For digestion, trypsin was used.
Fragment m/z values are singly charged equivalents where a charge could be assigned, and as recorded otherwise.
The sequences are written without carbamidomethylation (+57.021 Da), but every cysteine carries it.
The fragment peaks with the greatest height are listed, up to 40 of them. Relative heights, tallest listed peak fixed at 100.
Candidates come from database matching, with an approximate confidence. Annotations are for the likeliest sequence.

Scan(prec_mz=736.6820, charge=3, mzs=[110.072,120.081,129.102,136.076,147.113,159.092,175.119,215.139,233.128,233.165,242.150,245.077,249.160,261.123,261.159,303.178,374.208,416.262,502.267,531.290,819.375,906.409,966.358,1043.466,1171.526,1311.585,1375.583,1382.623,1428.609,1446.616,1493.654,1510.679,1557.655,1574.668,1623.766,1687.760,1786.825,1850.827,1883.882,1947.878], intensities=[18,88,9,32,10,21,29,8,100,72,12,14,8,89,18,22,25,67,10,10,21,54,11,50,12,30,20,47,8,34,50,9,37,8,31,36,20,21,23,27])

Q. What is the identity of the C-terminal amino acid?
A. Arginine, i.e. R.

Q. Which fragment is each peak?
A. 175.119 is y1 +R, 303.178 is y3 +GA, 416.262 is y4 +I, 531.290 is y5 +D, 819.375 is y7 +CQ, 906.409 is y8 +S, 1043.466 is y9 +H, 1171.526 is y10 +Q, 1375.583 is y12 +GM(ox), 1446.616 is y13 +A, 1574.668 is y14 +Q, 1687.760 is y15 +L, 1850.827 is y16 +Y, 1947.878 is y17 +P, 261.159 is b2 +FL, 1311.585 is y12-CH4SO, 1382.623 is y13-CH4SO, 1428.609 is y13-H2O, 1510.679 is y14-CH4SO, 1557.655 is y14-NH3, 1623.766 is y15-CH4SO, 1786.825 is y16-CH4SO, 1883.882 is y17-CH4SO, 233.165 is a2, 233.128 is internal PY-CO, 242.150 is internal LQ, 261.123 is internal PY, 374.208 is internal LPY, 502.267 is internal PYLQ, 110.072 is imm. H, 120.081 is imm. F, 136.076 is imm. Y

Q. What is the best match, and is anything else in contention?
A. FLPYLQAGM(ox)QHSCQDIGAR
Estimated probability: 0.99

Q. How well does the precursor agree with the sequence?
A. The error is -0.5 ppm relative to the theoretical m/z of 736.6823.